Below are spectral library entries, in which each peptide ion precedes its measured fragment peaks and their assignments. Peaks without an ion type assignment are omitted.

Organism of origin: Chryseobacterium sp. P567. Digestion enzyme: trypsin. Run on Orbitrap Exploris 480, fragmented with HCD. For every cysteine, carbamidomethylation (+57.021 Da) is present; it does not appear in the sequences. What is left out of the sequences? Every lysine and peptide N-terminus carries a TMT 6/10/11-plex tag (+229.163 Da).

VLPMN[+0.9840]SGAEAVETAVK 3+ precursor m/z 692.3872
230.170 435 <whole tag>, 329.238 76 <b_1+>, 376.276 999 <y_1+>, 442.322 369 <b_2+>, 475.344 557 <y_2+>, 546.381 226 <y_3+>, 647.428 253 <y_4+>, 670.415 176 <b_4+>, 758.461 377 <y_5-H2O+>, 776.470 253 <y_5+>,
785.441 138 <b_5+>, 875.537 79 <y_6+>, 929.494 173 <b_7+>, 1000.530 106 <b_8+>, 1129.576 96 <b_9+>, 1200.612 124 <b_10+>
Est. probability: 99%

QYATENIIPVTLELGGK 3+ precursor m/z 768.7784
169.133 208 <int. PV-CO>, 187.144 87 <int. TL-CO>, 197.128 190 <int. PV>, 201.123 26 <int. VT>, 215.139 97 <int. TL>, 226.082 44 <int. EN-H2O>, 230.170 145 <whole tag>, 231.097 19 <int. TE>, 243.133 31 <int. LE>, 244.092 53 <int. EN>,
280.165 280 <int. PVT-H2O>, 298.176 212 <int. PVT>, 344.181 70 <int. TLE>, 345.140 47 <int. TEN>, 358.228 76 <b_1+>, 376.275 122 <y_1+>, 411.259 64 <int. IPVT>, 433.297 349 <y_2+>, 490.318 962 <y_3+>, 521.291 87 <b_2+>,
540.302 144 <int. PVTLE>, 571.853 20 <y_9++>, 592.328 198 <b_3+>, 603.402 447 <y_4+>, 653.385 27 <int. PVTLEL>, 675.365 42 <b_4-H2O+>, 693.376 165 <b_4+>, 714.434 48 <y_5-H2O+>, 732.444 288 <y_5+>, 794.424 24 <a_5+>,
822.417 273 <b_5+>, 845.527 122 <y_6+>, 908.466 55 <a_6+>, 936.460 999 <b_6+>, 946.575 142 <y_7+>, 1021.549 93 <a_7+>, 1045.643 36 <y_8+>, 1049.544 635 <b_7+>, 1124.688 27 <y_9-H2O+>, 1134.634 24 <a_8+>,
1142.696 475 <y_9+>, 1145.598 28 <b_8-NH3+>, 1162.628 527 <b_8+>
Est. probability: 99%